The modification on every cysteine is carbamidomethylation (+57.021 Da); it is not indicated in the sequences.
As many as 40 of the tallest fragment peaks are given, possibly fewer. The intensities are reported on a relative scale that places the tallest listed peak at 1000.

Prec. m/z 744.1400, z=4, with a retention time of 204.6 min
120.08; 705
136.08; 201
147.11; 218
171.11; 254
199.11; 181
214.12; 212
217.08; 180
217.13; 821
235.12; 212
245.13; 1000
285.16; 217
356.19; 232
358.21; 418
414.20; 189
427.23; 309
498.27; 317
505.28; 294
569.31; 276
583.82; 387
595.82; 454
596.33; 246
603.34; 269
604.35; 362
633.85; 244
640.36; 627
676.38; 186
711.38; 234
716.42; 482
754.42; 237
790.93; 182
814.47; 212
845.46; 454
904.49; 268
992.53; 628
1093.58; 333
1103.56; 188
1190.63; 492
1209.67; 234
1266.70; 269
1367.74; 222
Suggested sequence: PFIFVPHISQLLDTSSPTFELEDLVK as its M+1 isotope, 90%
Molecular formula: C140H214N30O41
Share of listed intensity explained: 64%
Bonds covered: 13 of 25
Peak assignments:
ion	m/z
y1	147.11
y5	603.34
y6	716.42
y7	845.46
y8	992.53
y9	1093.58
y10	1190.63
y10^2+	595.82
b2	245.13
b3	358.21
b4	505.28
b5	604.35
b10^2+	583.82
b13^2+	754.42
a2	217.13
internal PT-CO	171.11
internal PT	199.11
internal DT	217.08
internal PH	235.12
internal PHISQL	676.38
F immonium	120.08

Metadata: Species: Homo sapiens. The proteins had been digested by trypsin. Fragmentation | HCD.